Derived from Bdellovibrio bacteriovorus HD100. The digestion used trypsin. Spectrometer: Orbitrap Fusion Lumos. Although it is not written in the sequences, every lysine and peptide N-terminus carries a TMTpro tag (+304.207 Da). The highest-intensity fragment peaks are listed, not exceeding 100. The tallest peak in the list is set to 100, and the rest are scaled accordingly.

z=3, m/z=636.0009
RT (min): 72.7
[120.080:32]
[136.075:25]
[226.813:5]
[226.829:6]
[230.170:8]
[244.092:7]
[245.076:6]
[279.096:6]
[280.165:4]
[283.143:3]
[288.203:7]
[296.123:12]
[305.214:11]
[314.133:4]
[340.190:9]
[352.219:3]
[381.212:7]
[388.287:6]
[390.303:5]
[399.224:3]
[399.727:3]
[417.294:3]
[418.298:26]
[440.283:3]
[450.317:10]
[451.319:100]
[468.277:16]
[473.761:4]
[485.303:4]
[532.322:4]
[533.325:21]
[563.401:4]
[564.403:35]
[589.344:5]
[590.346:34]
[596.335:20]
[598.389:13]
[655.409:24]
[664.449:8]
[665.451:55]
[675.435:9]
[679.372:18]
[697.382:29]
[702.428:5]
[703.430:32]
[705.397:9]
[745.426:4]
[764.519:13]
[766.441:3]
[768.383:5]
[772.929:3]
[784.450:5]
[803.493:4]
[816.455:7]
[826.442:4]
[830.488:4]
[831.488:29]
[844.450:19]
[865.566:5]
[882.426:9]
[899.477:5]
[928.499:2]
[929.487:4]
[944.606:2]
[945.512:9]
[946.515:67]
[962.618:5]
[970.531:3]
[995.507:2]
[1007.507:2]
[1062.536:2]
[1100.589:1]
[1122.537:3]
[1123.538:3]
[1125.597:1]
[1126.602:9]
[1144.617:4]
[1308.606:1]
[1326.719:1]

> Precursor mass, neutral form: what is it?
Applying (m/z − 1.00728) × 3 yields 1904.981 Da.

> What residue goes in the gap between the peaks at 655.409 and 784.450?
The observed gap, 129.041, agrees with the residue mass of glutamate (E), 129.043.

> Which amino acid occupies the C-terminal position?
That is lysine (K).

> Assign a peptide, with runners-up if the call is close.
YQTFYDEGFK (very high)

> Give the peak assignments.
120.080	imm(F)
136.075	imm(Y)
305.214	intact tag
440.283	a1
451.319	y1
468.277	b1
596.335	b2
598.389	y2
655.409	y3
679.372	b3-H2O
697.382	b3
766.441	y4-H2O
784.450	y4
816.455	a4
826.442	b4-H2O
844.450	b4
899.477	y5
1007.507	b5
1062.536	y6
1122.537	b6
1123.538	b6 M+1
1308.606	b8

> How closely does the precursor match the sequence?
The calculated m/z comes out at 636.0008, for an error of +0.2 ppm.